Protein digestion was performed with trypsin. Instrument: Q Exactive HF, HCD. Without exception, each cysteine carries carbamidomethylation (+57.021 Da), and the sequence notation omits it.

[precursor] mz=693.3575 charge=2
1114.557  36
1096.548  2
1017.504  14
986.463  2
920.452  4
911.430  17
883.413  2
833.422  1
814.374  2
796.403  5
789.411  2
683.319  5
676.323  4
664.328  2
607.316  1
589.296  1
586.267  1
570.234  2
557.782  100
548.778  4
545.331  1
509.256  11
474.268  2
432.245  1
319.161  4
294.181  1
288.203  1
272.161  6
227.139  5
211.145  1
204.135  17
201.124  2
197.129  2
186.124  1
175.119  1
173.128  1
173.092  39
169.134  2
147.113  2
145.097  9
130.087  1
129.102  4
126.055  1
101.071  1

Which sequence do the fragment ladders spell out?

The 2+ precursor ion, m/z 693.3575, has neutral mass 1384.700 Da.

Reading the y ions from the C-terminus, with water plus a proton (19.018) as the start:
y1 147.113: +128.095 = K
y2 204.135: +57.022 = G
y3 319.161: +115.026 = D
y4 432.245: +113.084 = L/I
y5 545.331: +113.086 = L/I
y7 833.422: +288.091 = possibly C(+57.02) + Q
y8 920.452: +87.030 = S
y9 1017.504: +97.052 = P
y10 1114.557: +97.053 = P
What remains between the final y ion and the whole peptide (MH+)? 271.15 = a gap of unknown composition

b ions read from the N-terminal end; the starting point is a proton (1.007):
b2 173.092: +172.085 = possibly A + T
b3 272.161: +99.069 = V

What the steps support is <172.085>VPPS<288.091>LLDGK; they leave the rest open. Read L as L or I.

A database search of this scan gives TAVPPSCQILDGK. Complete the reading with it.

172.085 = TA (calculated 172.085)
288.091 = C(+57.02)Q (calculated 288.089)
Its calculated mass is 1384.702 Da, and the precursor gives 1384.700.

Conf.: almost certain
Matched peaks:
147.113 y1
204.135 y2
319.161 y3
432.245 y4
545.331 y5
833.422 y7
920.452 y8
1017.504 y9
509.256 y9^2
1114.557 y10
557.782 y10^2
607.316 y11^2
173.092 b2
272.161 b3
129.102 y1-18
130.087 y1-17
186.124 y2-18
1096.548 y10-18
548.778 y10-18^2
145.097 a2
169.134 int. VP-28
197.129 int. VP
294.181 int. VPP
570.234 int. PPSCQ
586.267 int. PSCQI
683.319 int. PPSCQI
101.071 Imm-Q